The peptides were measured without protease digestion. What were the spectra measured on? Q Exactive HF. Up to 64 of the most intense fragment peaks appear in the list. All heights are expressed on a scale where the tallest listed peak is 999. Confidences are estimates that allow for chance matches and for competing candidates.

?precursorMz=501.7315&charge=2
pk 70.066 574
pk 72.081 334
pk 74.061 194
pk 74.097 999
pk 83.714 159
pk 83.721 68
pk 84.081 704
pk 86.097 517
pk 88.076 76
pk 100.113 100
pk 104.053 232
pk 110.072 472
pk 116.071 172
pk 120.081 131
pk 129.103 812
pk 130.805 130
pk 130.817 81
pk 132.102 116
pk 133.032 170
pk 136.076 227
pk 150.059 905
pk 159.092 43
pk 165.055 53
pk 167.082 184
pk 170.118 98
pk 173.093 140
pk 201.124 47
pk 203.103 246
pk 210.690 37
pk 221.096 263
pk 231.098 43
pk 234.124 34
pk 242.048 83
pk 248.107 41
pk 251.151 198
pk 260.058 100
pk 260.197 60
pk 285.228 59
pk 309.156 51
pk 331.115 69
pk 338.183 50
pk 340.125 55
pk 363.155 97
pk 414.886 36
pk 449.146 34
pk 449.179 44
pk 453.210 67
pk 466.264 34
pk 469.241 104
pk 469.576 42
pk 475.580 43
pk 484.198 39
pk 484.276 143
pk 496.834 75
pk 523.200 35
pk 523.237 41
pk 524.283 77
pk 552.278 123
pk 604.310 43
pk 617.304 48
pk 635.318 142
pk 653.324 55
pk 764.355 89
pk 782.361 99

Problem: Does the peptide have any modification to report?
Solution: No, nothing to report.

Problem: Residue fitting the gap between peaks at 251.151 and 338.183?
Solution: The gap equals 87.032 and corresponds to serine (S), which has a residue mass of 87.032.

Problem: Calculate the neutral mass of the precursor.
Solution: The m/z less the proton mass (1.00728), all multiplied by 2, is 1001.448 Da.

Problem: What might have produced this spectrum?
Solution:
* LHSDVTEAM, 99%

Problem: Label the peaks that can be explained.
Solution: 150.059 (y1), 86.097 (immonium L/I), 110.072 (immonium H), 72.081 (immonium V), 221.096 (y2), 104.053 (immonium M), 251.151 (b2), 74.061 (immonium T), 635.318 (b6-H2O), 552.278 (b5), 764.355 (b7-H2O), 524.283 (a5), 453.210 (b4), 340.125 (internal-HSD), 653.324 (b6), 338.183 (b3)

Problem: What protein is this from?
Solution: Polyadenylate-binding protein 4 (PABPC4, Q13310), residues 18 to 26.

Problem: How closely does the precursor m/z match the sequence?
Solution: The error is -0.3 ppm, given a calculated m/z of 501.7317.